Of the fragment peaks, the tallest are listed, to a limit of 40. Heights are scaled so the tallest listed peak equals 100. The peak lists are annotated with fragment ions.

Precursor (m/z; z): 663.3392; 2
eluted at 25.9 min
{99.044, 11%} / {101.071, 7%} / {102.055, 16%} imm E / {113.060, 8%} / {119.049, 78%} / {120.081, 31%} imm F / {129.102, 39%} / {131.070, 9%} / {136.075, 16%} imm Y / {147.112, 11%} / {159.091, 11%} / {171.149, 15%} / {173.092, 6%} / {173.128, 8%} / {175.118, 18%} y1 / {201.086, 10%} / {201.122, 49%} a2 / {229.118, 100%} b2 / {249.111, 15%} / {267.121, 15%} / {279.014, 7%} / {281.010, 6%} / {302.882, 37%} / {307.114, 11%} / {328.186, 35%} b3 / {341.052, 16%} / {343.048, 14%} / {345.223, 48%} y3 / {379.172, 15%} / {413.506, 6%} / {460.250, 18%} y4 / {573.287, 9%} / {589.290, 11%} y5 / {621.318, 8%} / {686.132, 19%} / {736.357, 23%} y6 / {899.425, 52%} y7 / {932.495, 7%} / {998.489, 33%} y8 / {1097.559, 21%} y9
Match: VEVVYFEN[Deamidated]GLR
Confidence in the match: almost certain, 99%
Lower-ranked matches: n/a
Matched intensity: 54% | Cleavages seen: 8 of 10 | Precursor neutral mass: 1324.664 Da

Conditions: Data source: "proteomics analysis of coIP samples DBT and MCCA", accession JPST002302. Taxon: Mus musculus. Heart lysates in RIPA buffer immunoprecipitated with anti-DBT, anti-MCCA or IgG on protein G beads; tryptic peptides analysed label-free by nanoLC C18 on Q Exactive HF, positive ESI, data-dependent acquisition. Recorded for this sample: treatment: anti-MCCA antibody pull-down. Digestion protease: trypsin. The fragmentation method was HCD.